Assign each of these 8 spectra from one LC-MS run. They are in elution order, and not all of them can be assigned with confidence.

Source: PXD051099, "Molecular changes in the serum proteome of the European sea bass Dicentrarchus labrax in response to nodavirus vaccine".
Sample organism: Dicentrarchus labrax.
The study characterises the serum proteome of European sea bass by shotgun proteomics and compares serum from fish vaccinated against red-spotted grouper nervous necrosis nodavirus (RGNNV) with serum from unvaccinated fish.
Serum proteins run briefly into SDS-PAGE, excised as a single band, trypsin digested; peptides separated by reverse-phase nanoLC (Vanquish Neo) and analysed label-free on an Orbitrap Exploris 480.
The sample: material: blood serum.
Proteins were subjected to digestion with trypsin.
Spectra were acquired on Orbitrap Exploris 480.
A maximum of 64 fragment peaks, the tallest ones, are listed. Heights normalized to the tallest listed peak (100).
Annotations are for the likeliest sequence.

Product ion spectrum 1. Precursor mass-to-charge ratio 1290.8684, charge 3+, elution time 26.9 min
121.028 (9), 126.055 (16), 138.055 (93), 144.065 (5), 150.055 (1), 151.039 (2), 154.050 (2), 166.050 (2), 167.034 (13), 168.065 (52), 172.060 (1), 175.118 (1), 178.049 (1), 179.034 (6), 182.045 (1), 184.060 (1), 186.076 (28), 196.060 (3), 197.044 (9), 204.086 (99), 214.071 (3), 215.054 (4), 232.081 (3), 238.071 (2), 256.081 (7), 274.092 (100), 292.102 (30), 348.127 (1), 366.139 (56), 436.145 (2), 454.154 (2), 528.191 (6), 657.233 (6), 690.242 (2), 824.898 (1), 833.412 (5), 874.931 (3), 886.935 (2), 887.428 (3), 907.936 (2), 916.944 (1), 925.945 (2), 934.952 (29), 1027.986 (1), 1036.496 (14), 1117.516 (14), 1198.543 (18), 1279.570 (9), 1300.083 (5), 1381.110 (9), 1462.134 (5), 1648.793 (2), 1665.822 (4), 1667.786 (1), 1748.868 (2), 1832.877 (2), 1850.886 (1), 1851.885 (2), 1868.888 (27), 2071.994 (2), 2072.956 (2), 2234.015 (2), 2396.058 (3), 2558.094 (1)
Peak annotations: none
Leading candidate: no peptide assigned

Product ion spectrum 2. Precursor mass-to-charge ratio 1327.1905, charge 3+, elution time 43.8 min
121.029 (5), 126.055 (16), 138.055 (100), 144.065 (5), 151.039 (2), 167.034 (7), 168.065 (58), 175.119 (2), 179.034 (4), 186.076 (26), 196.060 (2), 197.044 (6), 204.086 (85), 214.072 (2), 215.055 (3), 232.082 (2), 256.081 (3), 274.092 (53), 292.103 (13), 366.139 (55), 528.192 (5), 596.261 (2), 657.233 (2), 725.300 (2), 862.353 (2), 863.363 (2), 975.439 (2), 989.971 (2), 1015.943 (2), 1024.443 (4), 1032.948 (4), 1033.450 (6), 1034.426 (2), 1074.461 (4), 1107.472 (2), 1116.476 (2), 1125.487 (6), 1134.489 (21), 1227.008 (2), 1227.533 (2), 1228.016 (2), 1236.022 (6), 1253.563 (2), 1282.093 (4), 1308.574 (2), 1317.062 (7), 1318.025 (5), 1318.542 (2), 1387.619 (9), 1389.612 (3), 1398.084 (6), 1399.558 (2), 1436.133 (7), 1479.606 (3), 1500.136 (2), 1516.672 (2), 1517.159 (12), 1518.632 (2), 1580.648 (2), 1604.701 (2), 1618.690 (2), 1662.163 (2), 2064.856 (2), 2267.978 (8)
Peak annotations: none
Leading candidate: no confident match

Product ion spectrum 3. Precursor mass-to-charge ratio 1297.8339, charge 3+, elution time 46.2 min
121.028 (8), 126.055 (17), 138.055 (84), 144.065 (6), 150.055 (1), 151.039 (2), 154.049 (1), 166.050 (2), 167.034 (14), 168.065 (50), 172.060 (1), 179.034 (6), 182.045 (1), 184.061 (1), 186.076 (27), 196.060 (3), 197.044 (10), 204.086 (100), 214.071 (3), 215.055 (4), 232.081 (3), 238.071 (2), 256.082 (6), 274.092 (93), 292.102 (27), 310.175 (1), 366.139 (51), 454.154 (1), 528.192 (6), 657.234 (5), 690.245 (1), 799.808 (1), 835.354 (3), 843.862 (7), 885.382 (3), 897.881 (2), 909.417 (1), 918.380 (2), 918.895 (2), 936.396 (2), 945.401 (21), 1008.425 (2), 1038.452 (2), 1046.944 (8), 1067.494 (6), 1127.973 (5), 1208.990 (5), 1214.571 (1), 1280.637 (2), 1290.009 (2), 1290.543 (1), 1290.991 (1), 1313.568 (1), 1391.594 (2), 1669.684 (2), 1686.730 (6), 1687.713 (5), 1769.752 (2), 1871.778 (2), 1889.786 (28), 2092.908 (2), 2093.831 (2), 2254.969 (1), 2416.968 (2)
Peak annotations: oxonium HexNAc fragment (138.055), oxonium HexNAc fragment (144.065), oxonium HexNAc-2H2O (168.065), oxonium HexNAc-H2O (186.076), oxonium HexNAc (204.086), oxonium NeuAc-H2O (274.092), oxonium NeuAc (292.102), y2+ (310.175), oxonium HexHexNAc (366.139), oxonium Hex2HexNAc (528.192), oxonium HexHexNAcNeuAc (657.234), Y0++ (843.862), Y1++ (945.401), y7+ (1008.425), Y2++ (1046.944), Y3++ (1127.973), Y4++ (1208.990), Y5++ (1290.009), y10+ (1313.568), Y0+ (1686.730), Y1+ (1889.786), Y2+ (2092.908), Y3+ (2254.969), Y4+ (2416.968)
Leading candidate: VC[Carbamidomethyl]N[Glycan:HexNAc4Hex5NeuAc2]GTFC[Carbamidomethyl]C[Carbamidomethyl]HLQYK - 0.90
Chemical formula: C155H243N27O82S3; Backbone bonds with an ion: 3 of 12

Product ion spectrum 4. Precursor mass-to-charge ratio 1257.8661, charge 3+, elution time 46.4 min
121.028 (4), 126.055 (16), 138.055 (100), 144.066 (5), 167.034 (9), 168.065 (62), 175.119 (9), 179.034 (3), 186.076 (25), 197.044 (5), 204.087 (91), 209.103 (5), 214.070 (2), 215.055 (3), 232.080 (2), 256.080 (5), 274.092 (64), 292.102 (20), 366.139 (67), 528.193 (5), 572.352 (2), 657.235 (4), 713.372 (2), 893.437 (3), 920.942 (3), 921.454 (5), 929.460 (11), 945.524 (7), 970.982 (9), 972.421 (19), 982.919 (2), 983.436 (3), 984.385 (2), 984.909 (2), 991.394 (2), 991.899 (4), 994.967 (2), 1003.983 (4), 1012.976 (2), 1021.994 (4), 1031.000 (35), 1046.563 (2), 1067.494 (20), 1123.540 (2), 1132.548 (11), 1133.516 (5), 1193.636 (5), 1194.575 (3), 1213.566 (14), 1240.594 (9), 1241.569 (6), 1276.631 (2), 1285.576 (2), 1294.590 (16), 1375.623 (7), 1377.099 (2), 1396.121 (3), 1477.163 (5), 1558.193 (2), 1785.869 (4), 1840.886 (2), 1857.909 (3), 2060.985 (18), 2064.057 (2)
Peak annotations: oxonium HexNAc fragment (138.055), oxonium HexNAc fragment (144.066), oxonium HexNAc-2H2O (168.065), y1+ (175.119), oxonium HexNAc-H2O (186.076), oxonium HexNAc (204.087), b2+ (209.103), oxonium NeuAc-H2O (274.092), oxonium NeuAc (292.102), oxonium HexHexNAc (366.139), oxonium Hex2HexNAc (528.193), y5+ (572.352), oxonium HexHexNAcNeuAc (657.235), Y0++ (929.460), Y1++ (1031.000), y9+ (1046.563), Y3++ (1213.566), Y4++ (1294.590), Y5++ (1375.623), Y0+ (1857.909), Y1+ (2060.985)
Leading candidate: HAAN[Glycan:HexNAc4Hex5NeuAc1]STETTPEFGVLQR - 0.90
Chemical formula: C152H243N29O81; Backbone bonds with an ion: 4 of 16

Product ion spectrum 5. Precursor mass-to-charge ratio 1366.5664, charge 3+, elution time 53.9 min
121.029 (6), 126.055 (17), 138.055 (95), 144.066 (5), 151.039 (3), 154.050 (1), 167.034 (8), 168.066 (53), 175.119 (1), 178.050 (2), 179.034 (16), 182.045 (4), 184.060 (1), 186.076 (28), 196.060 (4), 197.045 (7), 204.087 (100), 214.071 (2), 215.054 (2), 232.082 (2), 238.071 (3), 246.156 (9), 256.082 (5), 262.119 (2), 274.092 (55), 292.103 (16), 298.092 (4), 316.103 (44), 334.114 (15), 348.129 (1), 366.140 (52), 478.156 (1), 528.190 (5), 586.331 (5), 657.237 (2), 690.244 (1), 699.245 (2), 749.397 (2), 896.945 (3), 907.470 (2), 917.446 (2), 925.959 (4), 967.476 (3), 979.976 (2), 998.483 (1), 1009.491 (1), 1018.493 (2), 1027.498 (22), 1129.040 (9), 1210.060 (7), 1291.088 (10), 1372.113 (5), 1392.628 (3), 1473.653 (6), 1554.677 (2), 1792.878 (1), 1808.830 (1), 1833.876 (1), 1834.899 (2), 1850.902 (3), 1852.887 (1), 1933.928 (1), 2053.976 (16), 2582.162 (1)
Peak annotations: oxonium HexNAc fragment (138.055), oxonium HexNAc fragment (144.066), oxonium HexNAc-2H2O (168.066), y1+ (175.119), oxonium HexNAc-H2O (186.076), oxonium HexNAc (204.087), y2+ (246.156), b2+ (262.119), oxonium NeuAc-H2O (274.092), oxonium NeuAc (292.103), oxonium HexHexNAc (366.140), oxonium Hex2HexNAc (528.190), y5+ (586.331), oxonium HexHexNAcNeuAc (657.237), y6+ (749.397), y8+ (907.470), Y0++ (925.959), Y1++ (1027.498), Y2++ (1129.040), Y3++ (1210.060), Y4++ (1291.088), Y5++ (1372.113), Y0+ (1850.902), Y1+ (2053.976)
Leading candidate: FNPVSGEVN[Glycan:HexNAc5Hex4NeuAc2]GTYPKDAR as its M+1 isotope - 0.90
Chemical formula: C167H262N30O88; Backbone bonds with an ion: 6 of 16

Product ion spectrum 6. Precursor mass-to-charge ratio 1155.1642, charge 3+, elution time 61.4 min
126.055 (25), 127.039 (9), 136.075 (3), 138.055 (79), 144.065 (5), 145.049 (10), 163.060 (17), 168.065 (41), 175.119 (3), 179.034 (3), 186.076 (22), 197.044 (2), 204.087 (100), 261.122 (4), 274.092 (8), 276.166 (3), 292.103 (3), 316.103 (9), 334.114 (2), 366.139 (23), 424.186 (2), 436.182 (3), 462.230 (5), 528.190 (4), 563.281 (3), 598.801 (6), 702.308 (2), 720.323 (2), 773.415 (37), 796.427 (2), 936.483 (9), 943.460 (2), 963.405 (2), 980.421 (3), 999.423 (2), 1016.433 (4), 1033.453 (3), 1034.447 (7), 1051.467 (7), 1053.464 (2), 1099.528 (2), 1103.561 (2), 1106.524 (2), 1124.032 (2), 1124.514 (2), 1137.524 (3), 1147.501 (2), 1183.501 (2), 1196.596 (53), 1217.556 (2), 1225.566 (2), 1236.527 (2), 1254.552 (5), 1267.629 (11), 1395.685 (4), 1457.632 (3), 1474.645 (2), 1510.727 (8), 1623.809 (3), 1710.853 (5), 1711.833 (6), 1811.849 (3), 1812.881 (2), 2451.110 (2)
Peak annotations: imm Y (136.075), oxonium HexNAc fragment (138.055), oxonium HexNAc fragment (144.065), oxonium HexNAc-2H2O (168.065), y1+ (175.119), oxonium HexNAc-H2O (186.076), oxonium HexNAc (204.087), PY internal (261.122), y2+ (276.166), oxonium HexHexNAc (366.139), PYY internal (424.186), b4+ (436.182), y4+ (462.230), oxonium Hex2HexNAc (528.190), y5+ (563.281), y10++ (598.801), b7-NH3+ (720.323), y7+ (773.415), y8+ (936.483), b9-NH3+ (963.405), b9+ (980.421), b10-H2O+ (1033.453), b10-NH3+ (1034.447), b10+ (1051.467), Y0++ (1124.032), y10+ (1196.596), Y1++ (1225.566), y11+ (1267.629), y12+ (1395.685), b13-NH3+ (1457.632), b13+ (1474.645), y13+ (1510.727), y14+ (1623.809)
Leading candidate: YSNATSLDQAPYYPLTGETR plus an N-glycan near 1216 Da; its composition is open - 0.90

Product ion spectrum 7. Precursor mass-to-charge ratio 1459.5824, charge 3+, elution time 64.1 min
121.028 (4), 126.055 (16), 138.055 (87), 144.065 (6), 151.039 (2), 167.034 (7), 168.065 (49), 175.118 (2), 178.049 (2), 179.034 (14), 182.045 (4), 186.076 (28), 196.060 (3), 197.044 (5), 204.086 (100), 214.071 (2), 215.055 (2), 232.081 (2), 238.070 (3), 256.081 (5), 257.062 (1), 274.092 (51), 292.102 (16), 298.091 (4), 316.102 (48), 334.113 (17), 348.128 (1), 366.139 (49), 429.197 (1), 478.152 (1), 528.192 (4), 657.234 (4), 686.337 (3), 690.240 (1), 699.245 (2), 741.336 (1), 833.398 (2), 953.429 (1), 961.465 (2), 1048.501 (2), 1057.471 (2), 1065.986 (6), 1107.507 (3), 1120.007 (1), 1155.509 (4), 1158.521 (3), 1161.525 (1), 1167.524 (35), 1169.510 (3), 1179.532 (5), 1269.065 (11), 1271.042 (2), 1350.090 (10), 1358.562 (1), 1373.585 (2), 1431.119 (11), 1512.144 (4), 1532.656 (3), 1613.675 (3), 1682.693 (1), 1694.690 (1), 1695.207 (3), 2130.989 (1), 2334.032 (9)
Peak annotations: oxonium HexNAc fragment (138.055), oxonium HexNAc fragment (144.065), oxonium HexNAc-2H2O (168.065), y1+ (175.118), oxonium HexNAc-H2O (186.076), oxonium HexNAc (204.086), oxonium NeuAc-H2O (274.092), oxonium NeuAc (292.102), oxonium HexHexNAc (366.139), b4+ (429.197), oxonium Hex2HexNAc (528.192), oxonium HexHexNAcNeuAc (657.234), b6+ (686.337), y6+ (741.336), b7+ (833.398), b8+ (961.465), b9+ (1048.501), Y0++ (1065.986), b10-H2O+ (1161.525), Y1++ (1167.524), b10+ (1179.532), Y2++ (1269.065), Y3++ (1350.090), b12-NH3+ (1373.585), Y4++ (1431.119), Y5++ (1512.144), b13-H2O+ (1532.656), Y1+ (2334.032)
Leading candidate: AVEEKEFQSMPN[Glycan:HexNAc5Hex4NeuAc2]C[Carbamidomethyl]TSAFR - 0.90
Chemical formula: C176H278N32O92S2; Backbone bonds with an ion: 8 of 17

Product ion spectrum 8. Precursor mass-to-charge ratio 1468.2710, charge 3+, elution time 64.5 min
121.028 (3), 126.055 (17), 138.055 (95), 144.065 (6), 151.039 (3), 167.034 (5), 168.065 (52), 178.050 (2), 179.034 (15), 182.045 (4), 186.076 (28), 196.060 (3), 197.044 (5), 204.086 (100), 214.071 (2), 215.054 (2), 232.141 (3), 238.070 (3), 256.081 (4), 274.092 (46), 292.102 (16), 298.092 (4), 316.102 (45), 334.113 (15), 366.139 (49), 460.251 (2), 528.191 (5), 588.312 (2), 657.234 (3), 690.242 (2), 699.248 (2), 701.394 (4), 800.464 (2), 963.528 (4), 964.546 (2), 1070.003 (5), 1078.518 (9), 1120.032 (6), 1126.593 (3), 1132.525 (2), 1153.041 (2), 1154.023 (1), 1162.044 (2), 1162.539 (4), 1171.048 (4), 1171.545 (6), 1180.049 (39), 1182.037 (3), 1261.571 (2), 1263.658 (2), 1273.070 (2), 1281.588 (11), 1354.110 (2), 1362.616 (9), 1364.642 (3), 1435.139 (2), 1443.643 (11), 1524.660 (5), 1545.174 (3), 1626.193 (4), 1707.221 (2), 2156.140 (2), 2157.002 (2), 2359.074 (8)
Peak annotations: oxonium HexNAc fragment (138.055), oxonium HexNAc fragment (144.065), oxonium HexNAc-2H2O (168.065), oxonium HexNAc-H2O (186.076), oxonium HexNAc (204.086), y2+ (232.141), oxonium NeuAc-H2O (274.092), oxonium NeuAc (292.102), oxonium HexHexNAc (366.139), y4+ (460.251), oxonium Hex2HexNAc (528.191), y5+ (588.312), oxonium HexHexNAcNeuAc (657.234), y6+ (701.394), y7+ (800.464), y8+ (963.528), Y0++ (1078.518), y9+ (1126.593), Y1++ (1180.049), y10+ (1263.658), Y2++ (1281.588), Y3++ (1362.616), Y4++ (1443.643), Y5++ (1524.660)
Leading candidate: FNQN[Glycan:HexNAc5Hex4NeuAc2]SSNTHYYVLQEVGR as its M+1 isotope - 0.90
Chemical formula: C180H277N35O92; Backbone bonds with an ion: 8 of 17